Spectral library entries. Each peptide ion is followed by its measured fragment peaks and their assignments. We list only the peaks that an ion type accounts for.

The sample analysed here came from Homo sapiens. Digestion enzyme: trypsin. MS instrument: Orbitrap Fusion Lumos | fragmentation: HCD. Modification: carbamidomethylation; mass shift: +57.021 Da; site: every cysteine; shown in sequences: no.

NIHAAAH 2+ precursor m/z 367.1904
[86.097,42] "imm L/I"
[87.055,6] "a1"
[110.071,100] "imm H"
[156.077,57] "y1"
[200.140,36] "a2"
[209.104,18] "y2-H2O"
[227.114,11] "y2"
[253.628,23] "y5++"
[280.141,9] "y3-H2O"
[298.152,10] "y3"
[347.183,5] "b3-H2O"
[351.178,16] "y4-H2O"
[365.194,3] "b3"
[369.189,20] "y4"
[506.250,10] "y5"
Conf.: highly likely

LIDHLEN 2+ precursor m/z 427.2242
[84.045,20] "imm E-H2O"
[86.097,100] "imm L/I"
[87.055,9] "imm N"
[88.039,3] "imm D"
[102.055,5] "imm E"
[110.071,22] "imm H"
[133.061,26] "y1"
[199.180,31] "a2"
[227.176,4] "b2"
[244.093,3] "y2-H2O"
[366.177,36] "internal IDH"
[451.266,6] "a4"
[479.261,15] "b4"
[495.219,12] "y4-NH3"
[512.246,4] "y4"
[564.349,3] "a5"
[592.344,4] "b5"
[610.247,5] "y5-NH3"
[627.272,10] "y5"
[721.385,3] "b6"
[723.331,4] "y6-NH3"
[740.355,8] "y6"
Conf.: almost certain

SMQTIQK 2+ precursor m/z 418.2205
[74.060,5] "imm T"
[84.045,18] "imm Q-NH3"
[84.081,13] "imm K-NH3"
[86.097,25] "imm L/I"
[101.071,35] "imm Q"
[104.053,13] "imm M"
[129.102,28] "y1-H2O"
[130.086,16] "y1-NH3"
[147.113,26] "y1"
[187.144,6] "internal TI-CO"
[191.085,100] "a2"
[212.103,10] "internal QT-H2O"
[215.139,5] "internal TI"
[219.080,16] "b2"
[230.114,8] "internal QT"
[242.150,9] "internal IQ"
[257.161,19] "y2-H2O"
[258.145,34] "y2-NH3"
[260.107,4] "internal MQ"
[275.172,25] "y2"
[300.179,10] "y5-H2O++"
[325.187,8] "internal QTI-H2O"
[343.198,11] "internal QTI"
[347.139,3] "b3"
[388.256,15] "y3"
[430.176,4] "b4-H2O"
[471.256,5] "internal QTIQ"
[489.303,29] "y4"
[599.351,24] "y5-H2O"
[600.336,42] "y5-NH3"
[617.362,39] "y5"
[748.402,4] "y6"
Conf.: almost certain

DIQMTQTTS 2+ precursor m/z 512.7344
[84.045,9] "imm Q-NH3"
[86.097,20] "imm L/I"
[88.040,6] "a1"
[101.071,20] "imm Q"
[106.050,20] "y1"
[175.108,4] "internal TT-CO"
[185.092,4] "internal TT-H2O"
[189.087,7] "y2-H2O"
[201.124,100] "a2"
[203.103,12] "internal TT"
[207.098,19] "y2"
[212.103,6] "internal TQ-H2O"
[229.119,22] "b2"
[230.114,11] "internal TQ"
[260.107,4] "internal QM"
[313.151,6] "internal TQT-H2O"
[331.161,4] "internal TQT"
[343.144,8] "internal QMT-H2O"
[357.177,26] "b3"
[361.154,6] "internal QMT"
[418.194,3] "y4-H2O"
[462.203,3] "internal MTQT"
[488.218,6] "b4"
[489.215,4] "internal QMTQ"
[571.254,4] "b5-H2O"
[589.266,7] "b5"
[800.361,4] "b7-H2O"
Conf.: almost certain

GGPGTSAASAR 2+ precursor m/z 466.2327
[112.086,8] "imm R-NH3"
[158.092,14] "y1-NH3"
[175.118,49] "y1"
[212.103,18] "b3"
[238.118,12] "internal PGT-H2O"
[256.129,14] "internal PGT"
[269.123,12] "b4"
[323.168,13] "y7-H2O++"
[333.188,15] "y3"
[352.160,9] "b5-H2O"
[400.206,100] "y9-H2O++"
[404.224,24] "y4"
[409.211,79] "y9++"
[428.718,11] "y10-H2O++"
[475.261,49] "y5"
[562.293,98] "y6"
[663.340,55] "y7"
[702.351,27] "y8-H2O"
[720.361,87] "y8"
Conf.: almost certain